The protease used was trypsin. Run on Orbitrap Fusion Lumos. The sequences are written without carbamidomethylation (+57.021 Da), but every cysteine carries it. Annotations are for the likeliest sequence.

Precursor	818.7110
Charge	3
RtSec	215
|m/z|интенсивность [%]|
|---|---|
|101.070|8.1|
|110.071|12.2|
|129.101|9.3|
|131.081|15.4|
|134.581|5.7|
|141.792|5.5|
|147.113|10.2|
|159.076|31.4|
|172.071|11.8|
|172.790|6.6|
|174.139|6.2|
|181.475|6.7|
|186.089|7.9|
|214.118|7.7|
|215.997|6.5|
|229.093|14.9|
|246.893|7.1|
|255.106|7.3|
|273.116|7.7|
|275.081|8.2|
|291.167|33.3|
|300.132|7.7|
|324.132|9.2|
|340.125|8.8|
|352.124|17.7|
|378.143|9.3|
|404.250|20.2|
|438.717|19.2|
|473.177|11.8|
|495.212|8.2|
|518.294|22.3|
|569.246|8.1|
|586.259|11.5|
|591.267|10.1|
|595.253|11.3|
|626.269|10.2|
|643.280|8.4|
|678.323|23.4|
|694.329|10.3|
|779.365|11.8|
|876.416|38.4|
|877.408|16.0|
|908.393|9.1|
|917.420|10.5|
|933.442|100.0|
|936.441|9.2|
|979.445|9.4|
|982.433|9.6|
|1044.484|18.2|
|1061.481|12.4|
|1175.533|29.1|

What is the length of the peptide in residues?
The peptide has 24 residues.

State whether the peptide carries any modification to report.
No modification to report.

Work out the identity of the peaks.
101.070: immonium Q; 110.071: immonium H; 129.101: y1-H2O; 131.081: a2; 147.113: y1; 159.076: b2; 172.071: internal-GN; 214.118: internal-NV; 229.093: internal-GNG; 255.106: b3-H2O; 273.116: b3; 275.081: internal-CN; 291.167: y3; 300.132: internal-NQG; 404.250: y4; 438.717: y8++; 473.177: internal-PTCN; 518.294: y5; 586.259: b7; 678.323: y6; 779.365: y7; 876.416: y8; 933.442: y9; 1044.484: y10-NH3; 1175.533: y11

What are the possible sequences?
TGNGGAQSQHQNVNQGPTCNLGSK
Est. probability: 0.99

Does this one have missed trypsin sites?
None.

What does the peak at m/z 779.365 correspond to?
It is y7 at m/z 779.365: the last 7 residues (TCNLGSK), charge 1+.